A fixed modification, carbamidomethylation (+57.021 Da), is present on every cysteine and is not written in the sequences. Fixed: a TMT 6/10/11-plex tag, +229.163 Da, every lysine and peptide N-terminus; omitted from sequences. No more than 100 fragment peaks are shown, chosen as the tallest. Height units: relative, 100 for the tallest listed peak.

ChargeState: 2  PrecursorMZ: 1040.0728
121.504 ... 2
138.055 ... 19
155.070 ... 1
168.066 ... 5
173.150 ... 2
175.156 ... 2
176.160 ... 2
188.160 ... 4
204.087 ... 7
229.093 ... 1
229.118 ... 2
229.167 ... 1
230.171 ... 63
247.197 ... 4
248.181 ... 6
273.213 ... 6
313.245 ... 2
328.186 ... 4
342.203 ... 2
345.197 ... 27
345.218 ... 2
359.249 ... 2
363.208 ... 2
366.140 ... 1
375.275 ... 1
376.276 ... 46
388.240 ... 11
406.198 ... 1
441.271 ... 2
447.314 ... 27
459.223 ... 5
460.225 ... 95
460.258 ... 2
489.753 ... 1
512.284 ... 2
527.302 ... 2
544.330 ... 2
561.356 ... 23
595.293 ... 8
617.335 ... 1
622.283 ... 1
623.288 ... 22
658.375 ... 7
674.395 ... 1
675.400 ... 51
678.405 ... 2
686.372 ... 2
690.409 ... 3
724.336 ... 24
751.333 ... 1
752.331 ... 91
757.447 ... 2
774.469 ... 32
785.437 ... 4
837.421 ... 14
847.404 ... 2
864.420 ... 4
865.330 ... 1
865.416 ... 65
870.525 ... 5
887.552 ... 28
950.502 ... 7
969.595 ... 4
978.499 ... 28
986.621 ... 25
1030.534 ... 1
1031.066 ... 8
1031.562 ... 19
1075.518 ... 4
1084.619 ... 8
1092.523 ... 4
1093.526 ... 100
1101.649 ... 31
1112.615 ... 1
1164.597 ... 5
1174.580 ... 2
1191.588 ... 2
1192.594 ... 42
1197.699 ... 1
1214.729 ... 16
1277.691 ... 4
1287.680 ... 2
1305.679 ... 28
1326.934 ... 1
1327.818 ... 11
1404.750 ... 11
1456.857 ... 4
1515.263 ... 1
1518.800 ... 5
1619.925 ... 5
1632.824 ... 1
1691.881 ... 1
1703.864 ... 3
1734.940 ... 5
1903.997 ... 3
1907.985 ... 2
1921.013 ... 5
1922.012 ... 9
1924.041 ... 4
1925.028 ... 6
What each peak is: 376.276 = y1; 447.314 = y2; 561.356 = y3; 675.400 = y4; 774.469 = y5; 887.552 = y6; 986.621 = y7; 1101.649 = y8; 1214.729 = y9; 1327.818 = y10; 1456.857 = y11; 1619.925 = y12; 1734.940 = y13; 345.197 = b1; 460.225 = b2; 623.288 = b3; 752.331 = b4; 865.416 = b5; 978.499 = b6; 1093.526 = b7; 1192.594 = b8; 1305.679 = b9; 1404.750 = b10; 1518.800 = b11; 1632.824 = b12; 1703.864 = b13; 359.249 = y1-NH3; 544.330 = y3-NH3; 658.375 = y4-NH3; 757.447 = y5-NH3; 870.525 = y6-NH3; 969.595 = y7-NH3; 1084.619 = y8-NH3; 1197.699 = y9-NH3; 847.404 = b5-H2O; 1075.518 = b7-H2O; 1174.580 = b8-H2O; 595.293 = a3; 724.336 = a4; 837.421 = a5; 950.502 = a6; 1164.597 = a8; 1277.691 = a9; 1031.066 = parent-H2O 2+; 1031.562 = parent-NH3 2+; 229.093 = NN internal; 229.118 = ID internal; 328.186 = IDV internal; 342.203 = LID internal; 406.198 = YEL internal; 441.271 = LIDV internal; 230.171 = cleaved tag
Proposed peptide: DDYELIDVLVNNAK, almost certain, 99%
Elemental formula: C87[13C]8H153N19[15N]2O30 | Calculated monoisotopic mass: 2078.1301 Da | Mass error: +0.4 ppm | Share of listed intensity explained: 87% | Protein's organism: Homo sapiens | Precursor neutral mass: 2078.131 Da | Order not shown by the fragments: none

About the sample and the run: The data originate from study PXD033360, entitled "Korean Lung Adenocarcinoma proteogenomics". Organism: Homo sapiens. Sample details: material: lung tissue; clinical group: never-smoker lung adenocarcinoma without EGFR or ALK alteration; extract: tryptic peptides, high-pH reversed-phase fraction, global proteome; fraction: 10. Proteins were proteolysed with trypsin. Mass spectrometer Q Exactive, fragmentation HCD.